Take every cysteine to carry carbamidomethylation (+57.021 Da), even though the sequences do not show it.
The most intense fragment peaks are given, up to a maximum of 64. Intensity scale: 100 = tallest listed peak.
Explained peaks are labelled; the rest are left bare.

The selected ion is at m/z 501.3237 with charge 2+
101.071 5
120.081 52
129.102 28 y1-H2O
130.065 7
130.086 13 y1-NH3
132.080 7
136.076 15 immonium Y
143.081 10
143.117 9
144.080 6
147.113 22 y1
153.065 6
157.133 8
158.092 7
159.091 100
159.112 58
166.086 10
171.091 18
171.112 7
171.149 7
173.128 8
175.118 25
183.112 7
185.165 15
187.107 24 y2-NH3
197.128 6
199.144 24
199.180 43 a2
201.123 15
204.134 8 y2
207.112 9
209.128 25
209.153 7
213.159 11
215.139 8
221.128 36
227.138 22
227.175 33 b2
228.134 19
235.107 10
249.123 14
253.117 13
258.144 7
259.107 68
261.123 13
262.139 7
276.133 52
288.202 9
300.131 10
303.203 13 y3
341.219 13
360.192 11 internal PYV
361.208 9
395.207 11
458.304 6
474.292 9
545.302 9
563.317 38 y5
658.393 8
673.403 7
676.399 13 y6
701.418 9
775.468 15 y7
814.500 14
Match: ILVLPYVGK, very high, 99%
Monoisotopic mass: 1000.6321 Da
Precursor error: +0.7 ppm
Share of listed intensity explained: 24%
Bond coverage: 6 of 8
Source protein: Serpin B6 (SERPINB6, P35237)
Organism: Homo sapiens
Observed mass: 1000.633 Da
Order not shown by the fragments: P5-Y6

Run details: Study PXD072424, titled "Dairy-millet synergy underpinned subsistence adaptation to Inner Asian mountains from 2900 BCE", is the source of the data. organism=Homo sapiens. The sample: material: dental calculus; extract: EDTA demineralization, FASP tryptic digest. enzyme=trypsin. What were the spectra measured on? Q Exactive HF.